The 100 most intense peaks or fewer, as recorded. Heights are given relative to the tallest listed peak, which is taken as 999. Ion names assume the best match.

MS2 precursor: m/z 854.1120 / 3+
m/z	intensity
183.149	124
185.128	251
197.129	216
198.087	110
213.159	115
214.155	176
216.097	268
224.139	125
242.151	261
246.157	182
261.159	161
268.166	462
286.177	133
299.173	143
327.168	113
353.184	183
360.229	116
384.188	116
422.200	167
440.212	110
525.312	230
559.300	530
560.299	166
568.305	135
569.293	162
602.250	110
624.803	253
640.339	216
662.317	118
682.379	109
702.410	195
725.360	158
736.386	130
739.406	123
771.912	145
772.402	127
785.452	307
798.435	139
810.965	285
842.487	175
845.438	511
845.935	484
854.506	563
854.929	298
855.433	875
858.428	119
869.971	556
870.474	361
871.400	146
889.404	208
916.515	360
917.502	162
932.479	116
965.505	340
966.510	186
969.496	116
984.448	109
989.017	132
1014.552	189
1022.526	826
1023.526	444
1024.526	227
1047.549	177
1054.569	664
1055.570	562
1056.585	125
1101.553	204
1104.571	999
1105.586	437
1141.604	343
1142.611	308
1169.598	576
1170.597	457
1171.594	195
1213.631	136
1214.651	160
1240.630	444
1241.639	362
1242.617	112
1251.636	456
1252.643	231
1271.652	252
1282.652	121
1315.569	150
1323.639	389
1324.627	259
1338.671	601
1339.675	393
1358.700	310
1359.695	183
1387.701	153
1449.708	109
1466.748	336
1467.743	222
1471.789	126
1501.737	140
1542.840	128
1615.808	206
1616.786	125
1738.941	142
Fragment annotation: 525.312: y4; 640.339: y5 +D; 739.406: y6 +V; 965.505: y8 +PE; 1022.526: y9 +G; 1169.598: y10 +F; 1240.630: y11 +A; 1387.701: y12 +F; 1501.737: y13 +N; 1615.808: y14 +N; 185.128: b2 +IA; 299.173: b3 +N; 568.305: b6-H2O; 569.293: b6-NH3; 682.379: b7-NH3; 360.229: int. VIF; 966.510: y8 iso1; 1023.526: y9 iso1; 1024.526: y9 iso2; 1170.597: y10 iso1; 1171.594: y10 iso2; 1241.639: y11 iso1
Candidates:
- IANTSVIFVNNFAFGPEVDHQLK 0.99
Mods: none; Formula: C118H178N30O34; Precursor mass error: +0.8 ppm; Explained intensity: 23%; Bonds covered: 12 of 22

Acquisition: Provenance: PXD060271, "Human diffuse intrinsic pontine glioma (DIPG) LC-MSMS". The sample was prepared from Homo sapiens. The peptides result from digestion with trypsin. Fragmentation by HCD; spectra measured on Q Exactive HF.